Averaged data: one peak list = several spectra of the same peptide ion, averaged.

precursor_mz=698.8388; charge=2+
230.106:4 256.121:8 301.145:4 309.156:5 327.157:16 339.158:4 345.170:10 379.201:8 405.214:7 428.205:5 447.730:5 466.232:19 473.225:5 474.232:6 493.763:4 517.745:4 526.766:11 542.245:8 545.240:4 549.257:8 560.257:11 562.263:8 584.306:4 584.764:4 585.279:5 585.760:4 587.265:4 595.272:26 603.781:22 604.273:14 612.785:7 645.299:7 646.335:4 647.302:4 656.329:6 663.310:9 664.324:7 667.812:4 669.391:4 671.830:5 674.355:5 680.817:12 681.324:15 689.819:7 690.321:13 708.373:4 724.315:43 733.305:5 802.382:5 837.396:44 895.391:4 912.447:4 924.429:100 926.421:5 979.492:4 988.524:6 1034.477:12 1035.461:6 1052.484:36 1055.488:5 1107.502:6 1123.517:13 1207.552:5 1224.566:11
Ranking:
- ATTAQSLEESFGR (99%)
Monoisotopic mass: 1395.6630 Da
Explained intensity: 70%
Stretches of unproven order: F11-R13
Peaks accounted for: 379.201 = y3, 466.232 = y4, 595.272 = y5, 724.315 = y6, 837.396 = y7, 924.429 = y8, 1052.484 = y9, 1123.517 = y10, 562.263 = y10^2+, 1224.566 = y11, 612.785 = y11^2+, 663.310 = y12^2+, 345.170 = b4, 473.225 = b5, 560.257 = b6, 802.382 = b8, 1034.477 = y9-18, 1035.461 = y9-17, 517.745 = y9-18^2+, 1207.552 = y11-17, 603.781 = y11-18^2+, 604.273 = y11-17^2+, 256.121 = b3-18, 327.157 = b4-18, 542.245 = b6-18, 689.819 = prec-18^2+, 690.321 = prec-17^2+, 301.145 = int. TAQ

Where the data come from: Sample species: Zea mays. Which fragmentation method? CID.